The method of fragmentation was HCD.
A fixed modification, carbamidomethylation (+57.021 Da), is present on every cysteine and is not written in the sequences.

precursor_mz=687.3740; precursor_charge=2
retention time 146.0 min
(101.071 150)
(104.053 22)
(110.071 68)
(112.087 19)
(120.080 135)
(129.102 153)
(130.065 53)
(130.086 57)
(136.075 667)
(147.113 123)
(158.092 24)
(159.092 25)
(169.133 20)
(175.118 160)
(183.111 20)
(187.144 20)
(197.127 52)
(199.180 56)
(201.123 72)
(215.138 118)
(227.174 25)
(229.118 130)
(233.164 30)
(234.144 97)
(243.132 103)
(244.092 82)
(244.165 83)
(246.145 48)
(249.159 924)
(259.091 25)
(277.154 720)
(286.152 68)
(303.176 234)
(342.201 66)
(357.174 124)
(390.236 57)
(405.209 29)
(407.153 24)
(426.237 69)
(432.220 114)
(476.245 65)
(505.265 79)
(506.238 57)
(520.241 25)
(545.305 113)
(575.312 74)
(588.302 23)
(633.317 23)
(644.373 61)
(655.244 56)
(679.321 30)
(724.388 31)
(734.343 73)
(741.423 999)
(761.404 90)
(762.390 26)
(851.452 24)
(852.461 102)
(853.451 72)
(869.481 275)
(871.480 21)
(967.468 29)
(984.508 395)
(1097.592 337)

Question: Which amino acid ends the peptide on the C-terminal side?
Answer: Arginine, R.

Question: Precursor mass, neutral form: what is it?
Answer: Neutral mass: 1372.733 Da; formula: (m/z − 1.00728) × 2.

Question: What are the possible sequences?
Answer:
1. YLLDQPVLEQR (confidence 0.99)

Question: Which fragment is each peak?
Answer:
m/z 101.07: imm Q
m/z 112.09: imm R-NH3
m/z 136.08: imm Y
m/z 158.09: y1-NH3
m/z 169.13: PV-CO internal
m/z 175.12: y1
m/z 197.13: PV internal
m/z 199.18: LL-CO internal
m/z 201.12: LD-CO internal
m/z 215.14: LE-CO internal
m/z 227.17: LL internal
m/z 229.12: LD internal
m/z 243.13: LE internal
m/z 244.09: DQ internal
m/z 249.16: a2
m/z 277.15: b2
m/z 286.15: y2-NH3
m/z 303.18: y2
m/z 342.20: LLD internal
m/z 357.17: LDQ internal
m/z 390.24: b3
m/z 426.24: y7-H2O++
m/z 432.22: y3
m/z 505.27: b4
m/z 545.31: y4
m/z 633.32: b5
m/z 644.37: y5
m/z 724.39: y6-NH3
m/z 741.42: y6
m/z 852.46: y7-NH3
m/z 869.48: y7
m/z 984.51: y8
m/z 1097.59: y9

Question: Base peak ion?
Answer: The peak at m/z 741.423 is assigned to y6, which represents the last 6 residues (PVLEQR), charge 1+.